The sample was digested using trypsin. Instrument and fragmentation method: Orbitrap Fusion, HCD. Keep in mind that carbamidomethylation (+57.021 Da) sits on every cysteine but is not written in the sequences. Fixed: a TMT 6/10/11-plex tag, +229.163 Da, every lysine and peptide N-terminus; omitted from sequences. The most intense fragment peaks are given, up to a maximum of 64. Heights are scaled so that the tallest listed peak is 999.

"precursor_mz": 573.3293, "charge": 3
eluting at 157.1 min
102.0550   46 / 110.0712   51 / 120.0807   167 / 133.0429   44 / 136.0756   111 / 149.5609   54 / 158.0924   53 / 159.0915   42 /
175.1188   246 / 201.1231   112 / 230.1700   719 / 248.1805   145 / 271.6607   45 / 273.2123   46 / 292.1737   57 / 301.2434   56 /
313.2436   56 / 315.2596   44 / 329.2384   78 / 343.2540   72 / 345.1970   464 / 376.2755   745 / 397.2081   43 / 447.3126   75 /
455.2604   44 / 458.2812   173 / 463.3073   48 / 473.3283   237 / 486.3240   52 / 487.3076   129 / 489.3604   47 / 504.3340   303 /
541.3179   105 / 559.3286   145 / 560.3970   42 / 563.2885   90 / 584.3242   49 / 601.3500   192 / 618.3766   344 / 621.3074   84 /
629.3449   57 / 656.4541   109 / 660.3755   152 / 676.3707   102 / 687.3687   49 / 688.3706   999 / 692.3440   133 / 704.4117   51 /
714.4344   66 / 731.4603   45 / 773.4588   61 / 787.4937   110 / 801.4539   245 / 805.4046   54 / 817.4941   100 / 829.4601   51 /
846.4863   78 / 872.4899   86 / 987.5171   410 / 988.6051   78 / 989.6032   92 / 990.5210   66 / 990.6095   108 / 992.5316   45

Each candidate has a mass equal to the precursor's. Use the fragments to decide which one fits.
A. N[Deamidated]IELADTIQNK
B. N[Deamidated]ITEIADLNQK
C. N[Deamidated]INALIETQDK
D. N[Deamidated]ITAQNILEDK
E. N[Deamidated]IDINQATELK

It's B: N[Deamidated]ITEIADLNQK.

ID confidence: near certain
Peak annotations: 102.06 = immonium E, 230.17 = cleaved tag, 345.20 = b1+, 376.28 = y1+, 458.28 = b2+, 486.32 = y2-H2O+, 487.31 = y2-NH3+, 504.33 = y2+, 541.32 = b3-H2O+, 559.33 = b3+, 601.35 = y3-NH3+, 618.38 = y3+, 660.38 = a4+, 688.37 = b4+, 714.43 = y4-NH3+, 731.46 = y4+, 773.46 = a5+, 801.45 = b5+, 829.46 = y5-NH3+, 846.49 = y5+, 872.49 = b6+, 987.52 = b7+